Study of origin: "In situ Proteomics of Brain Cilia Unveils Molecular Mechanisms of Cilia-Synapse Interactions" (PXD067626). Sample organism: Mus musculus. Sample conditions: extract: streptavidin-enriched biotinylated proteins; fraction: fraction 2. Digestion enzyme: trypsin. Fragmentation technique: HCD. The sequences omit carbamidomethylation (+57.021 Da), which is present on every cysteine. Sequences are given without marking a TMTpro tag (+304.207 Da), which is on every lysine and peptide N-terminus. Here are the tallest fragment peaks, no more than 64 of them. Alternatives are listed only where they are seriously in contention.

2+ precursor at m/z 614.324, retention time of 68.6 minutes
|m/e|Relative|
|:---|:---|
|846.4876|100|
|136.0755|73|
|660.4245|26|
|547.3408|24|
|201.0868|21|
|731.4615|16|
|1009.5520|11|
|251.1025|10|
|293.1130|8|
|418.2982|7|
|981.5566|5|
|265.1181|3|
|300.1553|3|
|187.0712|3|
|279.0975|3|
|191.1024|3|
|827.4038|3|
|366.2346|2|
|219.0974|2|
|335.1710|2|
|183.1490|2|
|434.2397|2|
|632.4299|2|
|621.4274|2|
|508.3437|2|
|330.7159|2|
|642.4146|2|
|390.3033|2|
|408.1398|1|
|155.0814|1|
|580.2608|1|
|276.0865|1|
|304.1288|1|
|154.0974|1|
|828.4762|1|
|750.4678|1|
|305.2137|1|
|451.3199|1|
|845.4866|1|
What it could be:
1. LELADYEA, probability 0.99
Mods: only the fixed ones | Calculated monoisotopic mass: 1226.6355 Da | Share of listed intensity explained: 92% | Backbone bonds with an ion: 6 of 7 | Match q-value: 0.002 | Neutral mass: 1226.633 Da | Specificity: one end was not made by the enzyme | Order not shown by the fragments: E7-A8
Explained peaks:
- 136.0755: imm(Y)
- 187.0712: int AD
- 201.0868: y2-H2O+
- 219.0974: y2+
- 251.1025: int DY-CO
- 265.1181: int YE-CO
- 279.0975: int DY
- 293.1130: int YE
- 300.1553: int LAD
- 305.2137: intact tag
- 390.3033: a1+
- 408.1398: int DYE
- 418.2982: b1+
- 547.3408: b2+
- 632.4299: a3+
- 642.4146: b3-H2O+
- 660.4245: b3+
- 731.4615: b4+
- 828.4762: b5-H2O+
- 846.4876: b5+
- 981.5566: a6+
- 1009.5520: b6+